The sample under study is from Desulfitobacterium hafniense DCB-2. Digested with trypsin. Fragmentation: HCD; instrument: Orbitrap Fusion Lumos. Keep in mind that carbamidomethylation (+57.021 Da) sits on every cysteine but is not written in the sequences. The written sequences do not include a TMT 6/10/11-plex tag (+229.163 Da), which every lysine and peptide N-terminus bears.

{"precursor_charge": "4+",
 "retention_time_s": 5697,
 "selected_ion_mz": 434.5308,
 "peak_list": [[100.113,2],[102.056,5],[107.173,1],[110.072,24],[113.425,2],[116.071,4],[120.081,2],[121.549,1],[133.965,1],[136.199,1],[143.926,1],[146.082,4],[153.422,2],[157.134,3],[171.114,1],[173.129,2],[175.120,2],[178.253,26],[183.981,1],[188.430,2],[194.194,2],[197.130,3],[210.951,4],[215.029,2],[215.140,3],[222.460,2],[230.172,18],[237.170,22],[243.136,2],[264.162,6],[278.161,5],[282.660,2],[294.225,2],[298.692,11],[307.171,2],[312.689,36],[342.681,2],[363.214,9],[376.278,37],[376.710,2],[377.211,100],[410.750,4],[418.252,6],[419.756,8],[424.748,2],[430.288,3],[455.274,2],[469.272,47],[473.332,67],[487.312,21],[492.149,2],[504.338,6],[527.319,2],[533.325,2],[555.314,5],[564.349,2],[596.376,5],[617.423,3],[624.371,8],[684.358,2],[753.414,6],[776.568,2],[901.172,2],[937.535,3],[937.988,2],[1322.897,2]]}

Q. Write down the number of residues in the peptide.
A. It has 12 residues.

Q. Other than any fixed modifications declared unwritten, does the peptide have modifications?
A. No.

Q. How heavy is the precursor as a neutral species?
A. Mass (neutral) 1734.094 Da, computed as (m/z − 1.00728) × 4.

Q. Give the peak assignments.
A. 376.278 y1, 473.332 y2, 237.170 y2++, 430.288 b2, 487.312 b3, 624.371 b4, 312.689 b4++, 753.414 b5, 377.211 b5++, 937.535 b7, 469.272 b7++, 424.748 b6-H2O++, 596.376 a4, 171.114 internal IG, 197.130 internal VP, 215.140 internal EL-CO, 243.136 internal EL, 102.056 imm(E), 110.072 imm(H), 230.172 intact tag

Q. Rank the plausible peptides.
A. SIGHELAIIVPK (firm, 99%)

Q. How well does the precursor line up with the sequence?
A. The mass error is +7.6 ppm, as the calculated m/z is 434.5275.